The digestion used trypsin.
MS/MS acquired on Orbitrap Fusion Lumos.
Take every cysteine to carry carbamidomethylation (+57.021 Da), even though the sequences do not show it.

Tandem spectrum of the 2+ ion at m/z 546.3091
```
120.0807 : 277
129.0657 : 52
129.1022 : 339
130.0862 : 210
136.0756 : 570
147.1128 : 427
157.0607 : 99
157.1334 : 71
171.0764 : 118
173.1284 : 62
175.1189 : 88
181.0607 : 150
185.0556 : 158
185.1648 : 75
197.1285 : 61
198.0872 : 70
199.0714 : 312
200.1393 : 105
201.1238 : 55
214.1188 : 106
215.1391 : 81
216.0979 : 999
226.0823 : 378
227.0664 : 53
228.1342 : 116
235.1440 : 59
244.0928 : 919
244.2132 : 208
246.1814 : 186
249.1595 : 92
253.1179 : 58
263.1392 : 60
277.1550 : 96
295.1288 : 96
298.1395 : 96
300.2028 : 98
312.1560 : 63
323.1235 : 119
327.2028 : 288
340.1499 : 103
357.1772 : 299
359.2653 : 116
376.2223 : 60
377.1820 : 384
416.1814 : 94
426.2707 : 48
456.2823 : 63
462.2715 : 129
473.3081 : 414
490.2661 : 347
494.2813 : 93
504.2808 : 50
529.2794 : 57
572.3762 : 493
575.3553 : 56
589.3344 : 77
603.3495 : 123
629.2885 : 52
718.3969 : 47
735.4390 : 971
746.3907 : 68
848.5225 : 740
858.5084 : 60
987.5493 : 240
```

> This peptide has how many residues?
It contains 9 residues.

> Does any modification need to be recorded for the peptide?
The answer is no.

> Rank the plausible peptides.
NELYVNLVK - 99%

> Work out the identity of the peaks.
216.0979 [a(2)]; 735.4390 [y(6)]; 244.0928 [b(2)]; 848.5225 [y(7)]; 136.0756 [Y immonium]; 572.3762 [y(5)]; 147.1128 [y(1)]; 473.3081 [y(4)]; 377.1820 [int. YVN]; 226.0823 [b(2)-H2O]; 490.2661 [int. LYVN]; 129.1022 [y(1)-H2O]; 357.1772 [b(3)]; 327.2028 [int. VNL]; 130.0862 [y(1)-NH3]; 246.1814 [y(2)]; 359.2653 [y(3)]; 228.1342 [int. NL]; 214.1188 [int. VN]; 200.1393 [int. NL-CO]; 340.1499 [b(3)-NH3]; 277.1550 [int. LY]; 249.1595 [int. LY-CO]; 456.2823 [y(4)-NH3]; 376.2223 [int. LYV]; 263.1392 [int. YV]; 235.1440 [int. YV-CO]; 227.0664 [b(2)-NH3]; 426.2707 [int. VNLV]

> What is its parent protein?
Proteasome regulatory subunit, putative (EHI_054230, C4M6T7), residues 251 to 259.

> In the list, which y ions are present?
y1, y2, y3, y4, y5, y6 and y7.